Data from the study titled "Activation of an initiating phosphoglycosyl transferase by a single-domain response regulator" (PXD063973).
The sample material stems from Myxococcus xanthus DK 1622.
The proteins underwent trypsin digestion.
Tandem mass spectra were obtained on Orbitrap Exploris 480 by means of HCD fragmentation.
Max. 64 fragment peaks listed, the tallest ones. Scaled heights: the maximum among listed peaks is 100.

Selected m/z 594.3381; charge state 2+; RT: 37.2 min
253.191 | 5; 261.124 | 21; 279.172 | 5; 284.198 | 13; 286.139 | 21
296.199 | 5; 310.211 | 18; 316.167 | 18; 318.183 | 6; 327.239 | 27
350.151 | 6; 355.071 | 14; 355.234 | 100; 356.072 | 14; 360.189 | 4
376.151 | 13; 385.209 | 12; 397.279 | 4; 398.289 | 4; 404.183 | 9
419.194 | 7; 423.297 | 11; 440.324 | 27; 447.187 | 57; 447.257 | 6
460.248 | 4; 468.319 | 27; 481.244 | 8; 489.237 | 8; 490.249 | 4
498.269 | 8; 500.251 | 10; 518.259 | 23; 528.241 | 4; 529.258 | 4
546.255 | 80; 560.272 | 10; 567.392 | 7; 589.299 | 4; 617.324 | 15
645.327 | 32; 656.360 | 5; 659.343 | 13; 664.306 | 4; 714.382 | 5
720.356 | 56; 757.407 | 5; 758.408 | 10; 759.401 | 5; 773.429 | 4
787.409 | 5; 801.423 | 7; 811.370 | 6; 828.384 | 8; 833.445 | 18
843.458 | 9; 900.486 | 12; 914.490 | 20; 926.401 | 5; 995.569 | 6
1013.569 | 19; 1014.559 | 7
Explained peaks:
m/z 286.139: int N(deam)AV
m/z 327.239: a4
m/z 355.234: b4
m/z 376.151: int PYN(deam)
m/z 385.209: int N(deam)AVV
m/z 440.324: a5
m/z 447.187: int PYN(deam)A
m/z 460.248: y5
m/z 468.319: b5
m/z 489.237: int LPYN(deam)
m/z 546.255: int PYN(deam)AV
m/z 645.327: int PYN(deam)AVV
m/z 720.356: y7
m/z 833.445: y8
m/z 843.458: b8
m/z 914.490: b9
m/z 995.569: b10-H2O
m/z 1013.569: b10
Potential peptides:
1. GIALLPYN(deam)AVVG | strong
Mods: deamidation on N8 | Explained intensity: 59% | Backbone bonds with an ion: 6 of 11 | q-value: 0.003 | Observed mass: 1186.662 Da | Residues the ladder does not order: G1-L4, P6-Y7, V11-G12